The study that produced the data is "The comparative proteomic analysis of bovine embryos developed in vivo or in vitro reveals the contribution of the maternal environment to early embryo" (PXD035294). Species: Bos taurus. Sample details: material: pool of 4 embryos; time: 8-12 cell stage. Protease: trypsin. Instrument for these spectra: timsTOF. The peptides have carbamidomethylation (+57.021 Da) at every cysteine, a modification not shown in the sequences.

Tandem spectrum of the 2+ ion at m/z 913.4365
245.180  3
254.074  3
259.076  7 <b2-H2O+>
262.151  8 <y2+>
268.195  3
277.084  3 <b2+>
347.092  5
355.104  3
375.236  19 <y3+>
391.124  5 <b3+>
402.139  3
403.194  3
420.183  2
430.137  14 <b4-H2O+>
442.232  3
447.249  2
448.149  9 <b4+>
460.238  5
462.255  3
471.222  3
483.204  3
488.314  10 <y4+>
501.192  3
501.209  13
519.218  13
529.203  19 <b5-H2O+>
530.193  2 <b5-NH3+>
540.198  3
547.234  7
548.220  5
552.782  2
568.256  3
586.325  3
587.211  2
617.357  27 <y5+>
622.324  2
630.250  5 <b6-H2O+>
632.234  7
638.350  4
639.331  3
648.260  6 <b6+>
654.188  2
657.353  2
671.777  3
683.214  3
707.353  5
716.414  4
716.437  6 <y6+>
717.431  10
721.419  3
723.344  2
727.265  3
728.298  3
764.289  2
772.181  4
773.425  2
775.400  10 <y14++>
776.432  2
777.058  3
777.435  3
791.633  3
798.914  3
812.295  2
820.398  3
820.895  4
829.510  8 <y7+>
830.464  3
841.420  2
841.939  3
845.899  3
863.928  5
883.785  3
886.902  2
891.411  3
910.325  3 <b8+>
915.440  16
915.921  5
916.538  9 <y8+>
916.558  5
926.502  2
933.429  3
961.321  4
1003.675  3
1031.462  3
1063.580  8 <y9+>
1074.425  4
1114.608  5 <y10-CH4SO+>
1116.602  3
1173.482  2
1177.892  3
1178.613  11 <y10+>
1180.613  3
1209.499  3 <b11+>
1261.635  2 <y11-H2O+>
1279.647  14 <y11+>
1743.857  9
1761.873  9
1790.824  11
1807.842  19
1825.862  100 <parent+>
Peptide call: EM(+15.99)NGVTDM(+15.99)SLVELLSR, high
Modifications: oxidation on M2 and oxidation on M8; Chemical formula: C74H128N20O29S2; Theoretical neutral mass: 1824.8598 Da; Cleavages seen: 13 of 15; Observed mass: 1824.858 Da; Residues the ladder does not order: E1-M2, S15-R16